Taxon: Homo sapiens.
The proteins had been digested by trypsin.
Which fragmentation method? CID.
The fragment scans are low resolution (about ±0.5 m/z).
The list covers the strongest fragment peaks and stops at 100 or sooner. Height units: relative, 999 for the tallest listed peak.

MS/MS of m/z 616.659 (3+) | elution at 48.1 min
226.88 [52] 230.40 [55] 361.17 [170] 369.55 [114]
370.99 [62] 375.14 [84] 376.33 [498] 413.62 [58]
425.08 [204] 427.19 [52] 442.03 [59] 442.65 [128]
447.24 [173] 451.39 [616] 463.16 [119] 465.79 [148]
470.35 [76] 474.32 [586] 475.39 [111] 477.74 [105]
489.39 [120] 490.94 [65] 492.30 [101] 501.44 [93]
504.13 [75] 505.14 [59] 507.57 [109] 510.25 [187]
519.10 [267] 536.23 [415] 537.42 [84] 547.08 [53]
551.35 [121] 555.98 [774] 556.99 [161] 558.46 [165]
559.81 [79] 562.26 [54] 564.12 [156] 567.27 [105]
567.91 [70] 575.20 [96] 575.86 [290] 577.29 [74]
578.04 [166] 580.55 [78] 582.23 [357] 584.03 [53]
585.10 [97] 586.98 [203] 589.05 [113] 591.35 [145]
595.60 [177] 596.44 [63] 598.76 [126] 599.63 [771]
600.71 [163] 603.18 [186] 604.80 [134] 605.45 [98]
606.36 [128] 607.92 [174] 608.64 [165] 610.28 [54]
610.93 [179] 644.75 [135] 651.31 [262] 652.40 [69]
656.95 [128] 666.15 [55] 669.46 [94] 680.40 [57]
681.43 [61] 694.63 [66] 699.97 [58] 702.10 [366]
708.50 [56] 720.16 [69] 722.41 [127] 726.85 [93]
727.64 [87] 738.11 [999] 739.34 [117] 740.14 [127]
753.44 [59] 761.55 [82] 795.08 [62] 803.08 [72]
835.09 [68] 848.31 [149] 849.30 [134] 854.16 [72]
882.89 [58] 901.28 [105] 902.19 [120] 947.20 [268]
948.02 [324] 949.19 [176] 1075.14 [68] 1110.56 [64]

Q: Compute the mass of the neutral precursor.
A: Neutral mass = 3 × (m/z − 1.00728) = 1846.955 Da.

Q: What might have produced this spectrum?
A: [TMT6plex]-LTFEQVYSDC[Carbamidomethyl]K[TMT6plex] [99%]

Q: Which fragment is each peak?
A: y1 at 376.33 | y5²⁺ at 451.39 | b6²⁺ at 474.32 | y2 at 536.23 | y2 iso1 at 537.42 | b7²⁺ at 555.98 | b3 at 591.35 | b8²⁺ at 599.63 | precursor-H2O³⁺ at 610.93 | y3 at 651.31 | y3 iso1 at 652.40 | b9²⁺ at 656.95 | y4 at 738.11 | y10²⁺ at 753.44 | b5 at 848.31 | y5 at 901.28 | b7 at 1110.56